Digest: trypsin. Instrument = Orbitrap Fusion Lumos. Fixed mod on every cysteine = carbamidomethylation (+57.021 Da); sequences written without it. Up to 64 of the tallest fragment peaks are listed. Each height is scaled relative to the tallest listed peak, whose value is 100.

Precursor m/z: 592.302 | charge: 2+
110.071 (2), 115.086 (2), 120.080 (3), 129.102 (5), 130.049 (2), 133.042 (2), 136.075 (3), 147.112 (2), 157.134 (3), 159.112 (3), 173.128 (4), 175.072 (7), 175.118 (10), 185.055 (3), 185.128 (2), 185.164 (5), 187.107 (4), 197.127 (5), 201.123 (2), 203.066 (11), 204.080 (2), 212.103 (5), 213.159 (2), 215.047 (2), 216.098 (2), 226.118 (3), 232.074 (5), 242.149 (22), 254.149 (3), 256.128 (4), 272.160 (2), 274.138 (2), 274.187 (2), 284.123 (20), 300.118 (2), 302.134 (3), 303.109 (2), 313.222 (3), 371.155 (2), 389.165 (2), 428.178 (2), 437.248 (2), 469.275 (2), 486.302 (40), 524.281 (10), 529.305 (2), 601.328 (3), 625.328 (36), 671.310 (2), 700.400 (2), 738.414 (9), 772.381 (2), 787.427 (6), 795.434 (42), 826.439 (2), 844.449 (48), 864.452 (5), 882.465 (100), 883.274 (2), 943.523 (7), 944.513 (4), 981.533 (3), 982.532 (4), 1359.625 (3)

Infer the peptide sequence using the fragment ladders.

Precursor record: m/z 592.302 | charge 2+ | neutral mass 1182.589 Da.

The y ladder begins at 19.018 (water plus a proton) and is read from the C-terminus:
y1 175.118: +156.100 = R
y2 274.187: +99.069 = V
y3 437.248: +163.061 = Y
y4 524.281: +87.033 = S
y5 625.328: +101.047 = T
y6 738.414: +113.086 = L/I
y7 795.434: +57.020 = G
y8 882.465: +87.031 = S
y9 981.533: +99.068 = V
Gap between the last y ion and the whole peptide (MH+): 202.06 = a mass that would fit A + M, or D + S

b fragments, read from the N-terminus, starting with one proton (1.007):
b2 203.066: +202.059 = a mass that would fit A + M, or D + S
b3 302.134: +99.068 = V
b4 389.165: +87.031 = S

Together the steps give [gap 202.059]VSGLTSYVR, with each open stretch written as its mass. Each L may be isoleucine.

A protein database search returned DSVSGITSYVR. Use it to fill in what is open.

Gap 202.059 -> DS (202.059)
Total: 1182.588 Da calculated, 1182.589 Da from the precursor.

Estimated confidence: 99%
Fragment assignments: 175.118 is y1+ +R, 274.187 is y2+ +V, 437.248 is y3+ +Y, 524.281 is y4+ +S, 625.328 is y5+ +T, 738.414 is y6+ +I, 795.434 is y7+ +G, 882.465 is y8+ +S, 981.533 is y9+ +V, 203.066 is b2+ +DS, 302.134 is b3+ +V, 389.165 is b4+ +S, 864.452 is y8-H2O+, 185.055 is b2-H2O+, 284.123 is b3-H2O+, 371.155 is b4-H2O+, 428.178 is b5-H2O+, 175.072 is a2+, 274.138 is a3+, 159.112 is int SV-CO, 187.107 is int SV, 254.149 is int GIT-H2O, 272.160 is int GIT, 136.075 is Y immonium, 982.532 is y9+ 13C